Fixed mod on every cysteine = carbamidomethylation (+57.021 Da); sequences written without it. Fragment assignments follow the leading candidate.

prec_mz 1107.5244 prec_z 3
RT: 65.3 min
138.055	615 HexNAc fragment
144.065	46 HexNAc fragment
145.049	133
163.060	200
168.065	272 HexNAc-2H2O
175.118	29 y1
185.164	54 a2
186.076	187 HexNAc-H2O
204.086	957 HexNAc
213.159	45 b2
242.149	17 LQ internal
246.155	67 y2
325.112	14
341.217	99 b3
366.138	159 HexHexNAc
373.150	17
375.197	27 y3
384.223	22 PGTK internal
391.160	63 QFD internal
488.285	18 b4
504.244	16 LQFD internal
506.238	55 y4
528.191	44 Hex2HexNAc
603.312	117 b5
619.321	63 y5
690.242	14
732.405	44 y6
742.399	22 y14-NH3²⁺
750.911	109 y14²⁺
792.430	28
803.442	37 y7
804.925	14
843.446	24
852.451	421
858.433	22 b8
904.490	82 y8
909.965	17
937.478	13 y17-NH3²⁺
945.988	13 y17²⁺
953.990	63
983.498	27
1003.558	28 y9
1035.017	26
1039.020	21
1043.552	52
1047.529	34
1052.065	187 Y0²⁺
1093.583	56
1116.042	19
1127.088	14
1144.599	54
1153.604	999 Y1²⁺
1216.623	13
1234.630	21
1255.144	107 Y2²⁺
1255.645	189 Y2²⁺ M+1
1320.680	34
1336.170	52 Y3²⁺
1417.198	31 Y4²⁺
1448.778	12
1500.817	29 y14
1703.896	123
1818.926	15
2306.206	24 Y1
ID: VLQFDPGTKN[Glycan:HexNAc2Hex5]VTALLMEAR as its M+1 isotope, probable, 90%
Mods: an N-glycan of composition HexNAc2Hex5 on N10; Elemental formula: C139H231N27O63S; Calculated monoisotopic mass: 3318.5423 Da; Protein match: Glutamate receptor ionotropic, NMDA 1 (Grin1, P35438); Protein positions: 194-212; Taxon: Mus musculus; Stretches of unproven order: V1-L2, P6-T8, K9-N10

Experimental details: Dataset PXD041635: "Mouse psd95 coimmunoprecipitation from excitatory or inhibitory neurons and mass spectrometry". Sampled organism(s): Mus musculus. The study identifies PSD95-associated proteins in excitatory versus inhibitory neurons of mouse brain. A Cre-dependent PSD95-GFP knock-in was expressed in CaMKII-positive excitatory or vGAT-positive inhibitory neurons, and PSD95 complexes were pulled down with a GFP nanobody for proteomic analysis. The sample: genotype: PSD95-GFP knock-in, Cre in vGAT inhibitory neurons; neuron type: inhibitory; extract: GFP nanobody pull-down of PSD95 complexes. Proteolysis was carried out with trypsin. How were the spectra acquired? On LTQ, using HCD.